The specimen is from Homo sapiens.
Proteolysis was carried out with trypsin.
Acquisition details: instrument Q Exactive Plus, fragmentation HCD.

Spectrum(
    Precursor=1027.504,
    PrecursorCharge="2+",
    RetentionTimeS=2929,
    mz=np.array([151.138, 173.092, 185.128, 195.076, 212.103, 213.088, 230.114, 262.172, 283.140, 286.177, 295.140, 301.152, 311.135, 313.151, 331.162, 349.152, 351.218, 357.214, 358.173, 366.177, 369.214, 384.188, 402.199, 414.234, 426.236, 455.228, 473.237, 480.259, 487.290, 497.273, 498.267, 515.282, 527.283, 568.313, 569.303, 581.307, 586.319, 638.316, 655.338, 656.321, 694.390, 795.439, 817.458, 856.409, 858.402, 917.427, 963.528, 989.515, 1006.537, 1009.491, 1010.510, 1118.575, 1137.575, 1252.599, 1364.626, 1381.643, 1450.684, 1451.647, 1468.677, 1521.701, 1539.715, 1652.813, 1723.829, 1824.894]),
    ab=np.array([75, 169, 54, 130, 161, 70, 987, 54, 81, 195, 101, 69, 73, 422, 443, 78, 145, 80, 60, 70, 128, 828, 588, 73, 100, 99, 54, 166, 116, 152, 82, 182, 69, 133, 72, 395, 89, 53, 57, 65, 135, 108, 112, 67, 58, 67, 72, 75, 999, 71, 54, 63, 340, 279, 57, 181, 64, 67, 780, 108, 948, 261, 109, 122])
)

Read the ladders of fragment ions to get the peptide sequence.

Precursor neutral mass is 2052.993 Da (m/z 1027.504, charge state 2+).

The y series goes from the C-terminus, and its starting value is water plus a proton (19.018):
y1 151.138: +132.120 = K(+4.03)
y3 351.218: +200.080 = a gap consistent with A + E, or C + P
y4 480.259: +129.041 = E
y5 581.307: +101.048 = T
y6 694.390: +113.083 = L/I
y7 795.439: +101.049 = T
y9 1006.537: +211.098 = a gap consistent with N + P
y10 1137.575: +131.038 = M
y11 1252.599: +115.024 = D
y12 1381.643: +129.044 = E
y13 1468.677: +87.034 = S
y14 1539.715: +71.038 = A
y15 1652.813: +113.098 = L/I
y17 1824.894: +172.081 = a gap consistent with A + T
Delta mass, final y ion to intact peptide (MH+): 229.11 = a gap consistent with Q + T

Series: b; read from: N-terminus; start: a proton (1.007):
b2 230.114: +229.107 = a gap consistent with Q + T
b3 331.162: +101.048 = T
b4 402.199: +71.037 = A
b5 515.282: +113.083 = L/I
b6 586.319: +71.037 = A
b? 917.427: +331.108 = a stretch that the mass alone does not identify

Putting the steps together: [229.107 Da]TALASEDM[211.098 Da]TLTE[200.080 Da]K(+4.03). This is not a full sequence. Leu and Ile weigh the same, so both are written L.

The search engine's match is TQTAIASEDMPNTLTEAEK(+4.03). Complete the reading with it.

- TQ: calculated 229.106, observed 229.107
- PN: calculated 211.096, observed 211.098
- AE: calculated 200.080, observed 200.080
Total: 2052.982 Da calculated, 2052.993 Da from the precursor.

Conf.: confident
Labelled peaks: 1006.537 (y9) | 230.114 (b2) | 1539.715 (y14) | 384.188 (b4-H2O) | 1468.677 (y13) | 402.199 (b4) | 331.162 (b3) | 313.151 (b3-H2O) | 581.307 (y5) | 1137.575 (y10) | 1252.599 (y11) | 1652.813 (y15) | 286.177 (int(TAI)) | 515.282 (b5) | 1381.643 (y12) | 173.092 (int(TA)) | 480.259 (y4) | 212.103 (b2-H2O) | 497.273 (b5-H2O) | 351.218 (y3) | 694.390 (y6) | 568.313 (b6-H2O) | 1824.894 (y17) | 487.290 (a5) | 1723.829 (y16) | 1521.701 (y14-H2O) | 795.439 (y7) | 426.236 (int(PNTL)) | 586.319 (b6) | 283.140 (int(QTA-H2O)) | 357.214 (int(TAIA)) | 151.138 (y1) | 989.515 (y9-NH3) | 414.234 (int(QTAI)) | 213.088 (b2-NH3) | 301.152 (int(QTA)) | 527.283 (int(PNTLT)) | 917.427 (b9) | 1451.647 (y13-NH3) | 656.321 (b7-NH3) | 1364.626 (y12-NH3) | 655.338 (b7-H2O) | 262.172 (y2-H2O) | 185.128 (int(AI))